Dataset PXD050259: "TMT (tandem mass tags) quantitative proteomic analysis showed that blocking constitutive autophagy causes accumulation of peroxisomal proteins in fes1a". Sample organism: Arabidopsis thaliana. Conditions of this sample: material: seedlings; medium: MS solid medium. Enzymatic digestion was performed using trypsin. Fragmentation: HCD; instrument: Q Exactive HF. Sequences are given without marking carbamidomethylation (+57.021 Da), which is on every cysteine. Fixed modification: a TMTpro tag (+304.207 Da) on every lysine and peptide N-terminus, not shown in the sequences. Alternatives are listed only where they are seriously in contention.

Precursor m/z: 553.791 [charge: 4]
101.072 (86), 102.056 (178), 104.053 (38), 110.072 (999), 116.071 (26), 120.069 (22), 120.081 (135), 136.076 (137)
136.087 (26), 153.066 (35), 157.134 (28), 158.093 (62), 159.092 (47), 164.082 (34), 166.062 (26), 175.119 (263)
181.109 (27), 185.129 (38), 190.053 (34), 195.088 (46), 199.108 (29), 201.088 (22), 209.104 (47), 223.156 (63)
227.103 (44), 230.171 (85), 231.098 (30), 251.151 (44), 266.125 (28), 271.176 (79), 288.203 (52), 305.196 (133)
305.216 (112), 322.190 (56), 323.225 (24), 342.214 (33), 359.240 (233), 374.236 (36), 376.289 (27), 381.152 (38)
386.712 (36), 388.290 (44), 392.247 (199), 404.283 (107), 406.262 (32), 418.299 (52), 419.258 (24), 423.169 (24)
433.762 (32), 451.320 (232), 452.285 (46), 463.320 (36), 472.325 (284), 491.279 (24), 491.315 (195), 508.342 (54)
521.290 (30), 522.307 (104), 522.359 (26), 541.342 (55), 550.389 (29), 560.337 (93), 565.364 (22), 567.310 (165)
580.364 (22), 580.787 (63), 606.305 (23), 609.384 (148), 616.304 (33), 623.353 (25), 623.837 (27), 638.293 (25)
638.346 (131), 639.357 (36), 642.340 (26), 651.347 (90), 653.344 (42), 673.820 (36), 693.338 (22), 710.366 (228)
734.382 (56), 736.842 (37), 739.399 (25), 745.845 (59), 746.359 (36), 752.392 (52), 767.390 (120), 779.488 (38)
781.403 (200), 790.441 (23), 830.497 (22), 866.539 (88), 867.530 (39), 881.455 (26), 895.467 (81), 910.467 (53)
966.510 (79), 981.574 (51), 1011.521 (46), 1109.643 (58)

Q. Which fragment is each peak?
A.
- H immonium, 110.072
- y(4), 472.325
- y(1), 175.119
- y(3), 359.240
- E immonium, 102.056
- b(2), 567.310
- y(5), 609.384
- F immonium, 120.081
- y(5)^2+, 305.196
- b(3), 638.346
- b(4), 767.390
- cleaved tag, 305.216
- Q immonium, 101.072
- y(2)-NH3, 271.176
- internal IH-CO, 223.156
- b(8)^2+, 580.787
- y(1)-NH3, 158.093
- b(12)^2+, 745.845
- internal HIA, 322.190
- y(2), 288.203
- internal AH, 209.104
- b(1), 452.285
- internal HG, 195.088
- internal IH, 251.151
- y(7), 779.488
- internal IA, 185.129
- internal HGAN(+0.98), 381.152
- b(12)-H2O^2+, 736.842
- b(10)^2+, 673.820
- y(3)-NH3, 342.214
- b(9)^2+, 616.304
- y(8)^2+, 433.762
- internal IA-CO, 157.134
- internal AHG, 266.125
- internal AH-CO, 181.109
- y(12)^2+, 623.837
- a(4), 739.399
- y(9)^2+, 491.279
- internal AE, 201.088

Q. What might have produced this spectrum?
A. FDAEQAHGAN(+0.98)SGIHIALR
Reliability: near certain, 99%

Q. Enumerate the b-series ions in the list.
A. b1, b2, b3, b4, b8, b9, b10 and b12.

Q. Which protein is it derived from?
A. L-ascorbate peroxidase 1, cytosolic (APX1, Q05431), residues 62 to 79 (other genes whose proteins hold it: 1).